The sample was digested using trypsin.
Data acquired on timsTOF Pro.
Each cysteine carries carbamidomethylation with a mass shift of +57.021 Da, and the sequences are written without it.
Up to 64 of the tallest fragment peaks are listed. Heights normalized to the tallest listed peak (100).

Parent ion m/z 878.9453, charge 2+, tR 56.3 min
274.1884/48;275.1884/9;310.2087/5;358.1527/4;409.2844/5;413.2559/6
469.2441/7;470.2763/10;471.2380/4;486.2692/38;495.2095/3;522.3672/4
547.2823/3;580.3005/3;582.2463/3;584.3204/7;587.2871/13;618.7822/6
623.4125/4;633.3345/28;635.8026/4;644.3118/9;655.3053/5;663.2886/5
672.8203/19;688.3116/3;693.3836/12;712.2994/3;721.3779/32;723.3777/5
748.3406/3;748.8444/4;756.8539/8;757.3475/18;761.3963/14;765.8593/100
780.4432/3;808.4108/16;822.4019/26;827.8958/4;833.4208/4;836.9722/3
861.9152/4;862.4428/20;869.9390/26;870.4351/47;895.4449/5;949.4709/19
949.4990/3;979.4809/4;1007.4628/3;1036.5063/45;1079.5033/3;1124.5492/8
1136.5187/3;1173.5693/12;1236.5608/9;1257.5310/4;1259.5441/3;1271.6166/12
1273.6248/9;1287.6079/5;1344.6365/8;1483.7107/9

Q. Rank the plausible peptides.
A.
#1 IIWGNHSSTQFPDVR	0.99

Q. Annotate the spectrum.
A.
y2+	274.1884
internal WGN	358.1527
b3+	413.2559
y4-NH3+	469.2441
b4+	470.2763
internal IWGN	471.2380
y4+	486.2692
internal WGNH	495.2095
b5+	584.3204
y10++	587.2871
y5+	633.3345
y11-NH3++	635.8026
y11++	644.3118
y12++	672.8203
a6+	693.3836
b6+	721.3779
y13-H2O++	756.8539
y13-NH3++	757.3475
y6+	761.3963
y13++	765.8593
b7+	808.4108
y14++	822.4019
y7+	862.4428
precursor-H2O++	869.9390
precursor-NH3++	870.4351
b8+	895.4449
y8+	949.4709
y9+	1036.5063
b10+	1124.5492
y10+	1173.5693
b11+	1271.6166
y11+	1287.6079
y12+	1344.6365
b13+	1483.7107

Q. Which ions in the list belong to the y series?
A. y2, y4, y5, y6, y7, y8, y9, y10, y11, y12, y13 and y14.

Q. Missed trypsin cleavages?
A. None were missed.